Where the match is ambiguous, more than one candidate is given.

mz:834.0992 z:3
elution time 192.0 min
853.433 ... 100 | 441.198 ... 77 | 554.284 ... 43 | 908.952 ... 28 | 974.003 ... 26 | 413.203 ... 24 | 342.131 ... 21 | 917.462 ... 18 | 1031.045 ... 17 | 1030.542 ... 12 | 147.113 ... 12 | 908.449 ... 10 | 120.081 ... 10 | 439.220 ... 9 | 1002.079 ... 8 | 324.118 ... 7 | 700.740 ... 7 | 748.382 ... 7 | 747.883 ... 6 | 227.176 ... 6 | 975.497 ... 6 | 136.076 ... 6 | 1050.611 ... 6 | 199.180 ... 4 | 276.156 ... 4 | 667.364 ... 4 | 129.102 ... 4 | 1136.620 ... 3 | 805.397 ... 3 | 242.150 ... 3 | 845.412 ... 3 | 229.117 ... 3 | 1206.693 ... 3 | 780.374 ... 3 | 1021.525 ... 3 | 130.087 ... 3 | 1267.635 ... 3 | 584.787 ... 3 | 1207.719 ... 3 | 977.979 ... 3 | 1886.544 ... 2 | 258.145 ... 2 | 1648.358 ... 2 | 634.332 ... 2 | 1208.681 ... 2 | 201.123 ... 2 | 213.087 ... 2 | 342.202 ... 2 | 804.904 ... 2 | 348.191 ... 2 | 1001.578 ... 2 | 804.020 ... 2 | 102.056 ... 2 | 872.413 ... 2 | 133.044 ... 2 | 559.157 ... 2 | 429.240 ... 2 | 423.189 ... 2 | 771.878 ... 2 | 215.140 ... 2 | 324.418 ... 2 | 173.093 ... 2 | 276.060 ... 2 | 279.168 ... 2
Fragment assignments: 147.11 y_1; 276.16 y_2; 439.22 y_3; 747.88 y_12++; 804.90 y_13++; 853.43 y_14++; 917.46 y_15++; 974.00 y_16++; 1030.54 y_17++; 213.09 b_2; 342.13 b_3; 441.20 b_4; 554.28 b_5; 667.36 b_6; 129.10 y_1-H2O; 130.09 y_1-NH3; 258.15 y_2-H2O; 908.95 y_15-NH3++; 324.12 b_3-H2O; 423.19 b_4-H2O; 413.20 a_4; 199.18 int LL-CO; 201.12 int EV-CO; 227.18 int LL; 229.12 int EV; 242.15 int LQ; 342.20 int EVL; 102.06 immonium E; 120.08 immonium F; 136.08 immonium Y; 748.38 y_12++ 13C; 1031.05 y_17++ 13C
Peptide candidates:
1. (-17.03)-QTEVLLQPNPNARIEEFVYEK [0.99]
PTMs: cyclisation to pyroglutamate on the N-terminus; Molecular formula: C113H174N28O36; Monoisotopic mass: 2499.2646 Da; Explained intensity: 83%; From protein: Endophilin-B1 (SH3GLB1, Q9Y371); Location: 62-82; Order not fixed by the main ion series: Q1-T2, P10-V18

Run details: The sample comes from Homo sapiens. Experimental condition: material: colorectal tissue, microdissected cells (FFPE); clinical group: cancer. Proteolysis: trypsin. Note that fragmentation was by HCD.